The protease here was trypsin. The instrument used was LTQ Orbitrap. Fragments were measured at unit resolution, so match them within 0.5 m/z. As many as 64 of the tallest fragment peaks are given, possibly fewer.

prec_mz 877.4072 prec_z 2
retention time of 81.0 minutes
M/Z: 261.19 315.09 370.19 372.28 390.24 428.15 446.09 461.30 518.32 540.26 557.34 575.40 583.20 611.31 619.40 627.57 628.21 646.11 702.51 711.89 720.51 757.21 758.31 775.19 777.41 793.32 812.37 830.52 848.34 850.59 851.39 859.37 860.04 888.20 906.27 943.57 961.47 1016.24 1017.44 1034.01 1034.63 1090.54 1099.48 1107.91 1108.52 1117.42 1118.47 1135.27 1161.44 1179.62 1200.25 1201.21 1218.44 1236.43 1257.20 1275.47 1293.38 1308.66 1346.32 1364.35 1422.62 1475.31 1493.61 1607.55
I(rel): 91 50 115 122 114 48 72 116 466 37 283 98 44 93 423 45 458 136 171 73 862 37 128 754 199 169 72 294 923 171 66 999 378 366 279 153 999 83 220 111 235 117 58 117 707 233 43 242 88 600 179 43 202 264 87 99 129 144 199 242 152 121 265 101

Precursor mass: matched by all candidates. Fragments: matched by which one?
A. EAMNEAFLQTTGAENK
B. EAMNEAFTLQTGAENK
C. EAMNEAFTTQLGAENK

A. Matched ions (b and y): 26 for A, 23 for B and 21 for C.

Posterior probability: 0.99
Matched peaks:
ion	m/z
y9	961.47
y8	848.34
y7	720.51
b7-H2O	775.19
y10	1108.52
y11	1179.62
y5	518.32
b6-H2O	628.21
y6	619.40
b8-H2O	888.20
b5-H2O	557.34
b8	906.27
b14	1493.61
b11	1236.43
b13	1364.35
b10	1135.27
b9	1034.63
b10-H2O	1117.42
b9-NH3	1017.44
b11-H2O	1218.44
y14^2+	777.41
b7	793.32
y13	1422.62
y12	1308.66
b6	646.11
b12	1293.38
y3-H2O	372.28
y10-H2O	1090.54
y4	461.30
y3	390.24
b15	1607.55
b12-H2O	1275.47
b5	575.40
y2	261.19
y13^2+	711.89
b4	446.09
b3-NH3	315.09
b4-H2O	428.15